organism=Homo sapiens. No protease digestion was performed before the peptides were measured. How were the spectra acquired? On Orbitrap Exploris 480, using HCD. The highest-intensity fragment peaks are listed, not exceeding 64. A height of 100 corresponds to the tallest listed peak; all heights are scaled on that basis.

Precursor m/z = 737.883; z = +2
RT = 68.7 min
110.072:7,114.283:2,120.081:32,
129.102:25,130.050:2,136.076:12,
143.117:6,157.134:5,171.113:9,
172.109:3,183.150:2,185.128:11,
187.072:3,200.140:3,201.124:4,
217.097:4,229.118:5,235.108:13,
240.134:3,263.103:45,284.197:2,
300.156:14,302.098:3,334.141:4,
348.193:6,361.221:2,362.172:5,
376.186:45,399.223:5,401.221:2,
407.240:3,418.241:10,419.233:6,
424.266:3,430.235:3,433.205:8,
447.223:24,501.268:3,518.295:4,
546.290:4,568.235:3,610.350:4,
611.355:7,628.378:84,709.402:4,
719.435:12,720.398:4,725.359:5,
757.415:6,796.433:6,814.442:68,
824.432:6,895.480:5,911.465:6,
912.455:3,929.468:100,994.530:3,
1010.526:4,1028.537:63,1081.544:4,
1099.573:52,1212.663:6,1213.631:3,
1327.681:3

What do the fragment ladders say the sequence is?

Precursor m/z = 737.883, charge = 2+, neutral mass = 1473.751 Da.

The y ions, taken from the C-terminus, build up from water plus a proton (19.018):
y ion 361.221: +342.203 = an unresolved gap
y ion 418.241: +57.020 = G
y ion 628.378: +210.137 = a gap that fits L/I + P (order open)
y ion 757.415: +129.037 = E
y ion 814.442: +57.027 = G
y ion 929.468: +115.026 = D
y ion 1028.537: +99.069 = V
y ion 1099.573: +71.036 = A
y ion 1212.663: +113.090 = L/I
y ion 1327.681: +115.018 = D
What remains between the final y ion and the whole peptide (MH+)? 147.08 = F

The b ions, taken from the N-terminus, build up from a proton (1.007):
b2 263.103: +262.096 = a gap that fits D + F, or M + M (order open)
b3 376.186: +113.083 = L/I
b4 447.223: +71.037 = A
b5 546.290: +99.067 = V

That gives FDLAVDGE[210.137]G[342.203]; these steps do not settle the rest. L stands for leucine or isoleucine, which have the same mass.

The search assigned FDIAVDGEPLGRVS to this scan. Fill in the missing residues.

- PL: calculated 210.137, observed 210.137
- RVS: calculated 342.202, observed 342.203
Total: 1473.746 Da calculated, 1473.751 Da from the precursor.

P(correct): 99%
Fragment annotation: immonium F 120.08; int AV-CO 143.12; int IA-CO 157.13; int AV 171.11; int IA 185.13; int GE 187.07; int DI-CO 201.12; int DI 229.12; a2 235.11; b2 263.10; int IAV 284.20; int DIA 300.16; int DGE 302.10; a3 348.19; y3 361.22; b3 376.19; int DIAV 399.22; y4 418.24; int PLGR 424.27; b4 447.22; a5 518.30; b5 546.29; y6-NH3 611.36; y6 628.38; y7 757.42; y8-H2O 796.43; y8 814.44; y9-H2O 911.47; y9 929.47; y10-H2O 1010.53; y10 1028.54; y11 1099.57; y12 1212.66; y13 1327.68